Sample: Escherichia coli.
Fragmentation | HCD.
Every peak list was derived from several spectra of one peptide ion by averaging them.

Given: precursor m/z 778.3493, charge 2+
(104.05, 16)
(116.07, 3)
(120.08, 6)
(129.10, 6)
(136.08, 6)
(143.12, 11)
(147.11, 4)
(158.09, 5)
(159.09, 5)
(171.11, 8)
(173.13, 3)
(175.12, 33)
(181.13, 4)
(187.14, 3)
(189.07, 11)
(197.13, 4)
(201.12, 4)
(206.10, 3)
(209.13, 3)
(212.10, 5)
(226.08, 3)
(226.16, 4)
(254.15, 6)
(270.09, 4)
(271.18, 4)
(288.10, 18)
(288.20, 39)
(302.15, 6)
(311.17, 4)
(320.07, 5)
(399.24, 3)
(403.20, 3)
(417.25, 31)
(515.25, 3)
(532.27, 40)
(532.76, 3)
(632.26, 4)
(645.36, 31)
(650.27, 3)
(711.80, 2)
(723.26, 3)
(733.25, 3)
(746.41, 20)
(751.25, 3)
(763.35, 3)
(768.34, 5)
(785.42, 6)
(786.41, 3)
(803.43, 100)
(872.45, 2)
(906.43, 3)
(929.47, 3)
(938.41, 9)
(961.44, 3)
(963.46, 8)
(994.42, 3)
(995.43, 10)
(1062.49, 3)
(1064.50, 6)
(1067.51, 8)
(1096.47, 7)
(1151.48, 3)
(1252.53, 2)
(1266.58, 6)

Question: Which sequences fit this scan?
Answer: SCMGLTGCGTIDELR
How sure: 99%

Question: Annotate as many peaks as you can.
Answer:
y1+ 175.12
y2+ 288.20
y3+ 417.25
y4+ 532.27
y5+ 645.36
y6+ 746.41
y7+ 803.43
y8+ 906.43
y9+ 963.46
y10+ 1064.50
y10++ 532.76
b7+ 650.27
y1-NH3+ 158.09
y2-NH3+ 271.18
y3-H2O+ 399.24
y4-NH3+ 515.25
y7-H2O+ 785.42
b7-H2O+ 632.26
int. GL-CO 143.12
int. GL 171.11
int. MG 189.07
int. MGL 302.15
int. MGLT 403.20
M immonium 104.05
y7-H2O+ M+1 786.41

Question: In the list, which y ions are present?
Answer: y1, y2, y3, y4, y5, y6, y7, y8, y9 and y10.